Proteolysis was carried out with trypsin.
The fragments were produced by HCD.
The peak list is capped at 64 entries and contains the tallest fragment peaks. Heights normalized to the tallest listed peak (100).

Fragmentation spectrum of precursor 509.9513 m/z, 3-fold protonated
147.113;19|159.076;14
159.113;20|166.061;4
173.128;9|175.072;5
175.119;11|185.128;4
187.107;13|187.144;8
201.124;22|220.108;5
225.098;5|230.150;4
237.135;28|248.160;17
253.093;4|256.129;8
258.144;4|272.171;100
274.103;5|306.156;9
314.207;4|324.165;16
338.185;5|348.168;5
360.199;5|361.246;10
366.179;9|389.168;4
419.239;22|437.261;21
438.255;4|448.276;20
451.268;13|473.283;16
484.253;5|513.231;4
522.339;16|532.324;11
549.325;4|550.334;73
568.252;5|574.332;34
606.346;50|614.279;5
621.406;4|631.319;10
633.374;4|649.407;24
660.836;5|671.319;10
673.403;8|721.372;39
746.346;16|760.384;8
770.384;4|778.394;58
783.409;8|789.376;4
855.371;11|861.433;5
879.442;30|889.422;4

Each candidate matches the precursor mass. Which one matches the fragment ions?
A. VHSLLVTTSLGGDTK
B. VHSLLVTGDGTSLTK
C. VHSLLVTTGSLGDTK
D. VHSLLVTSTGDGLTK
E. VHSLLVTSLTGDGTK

B - VHSLLVTGDGTSLTK.

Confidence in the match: near certain
Fragment ions: 147.113 (y1); 159.076 (internal-TG); 173.128 (internal-SL-CO); 201.124 (internal-SL); 225.098 (internal-HS); 230.150 (y2-H2O); 237.135 (b2); 248.160 (y2); 258.144 (internal-VTG); 274.103 (internal-TGD); 306.156 (b3-H2O); 314.207 (internal-SLL); 324.165 (b3); 338.185 (internal-HSL); 361.246 (y3); 419.239 (b4-H2O); 448.276 (y4); 451.268 (internal-HSLL); 522.339 (a5); 532.324 (b5-H2O); 549.325 (y5); 550.334 (b5); 606.346 (y6); 621.406 (a6); 649.407 (b6); 721.372 (y7); 760.384 (y8-H2O); 778.394 (y8); 861.433 (y9-H2O); 879.442 (y9)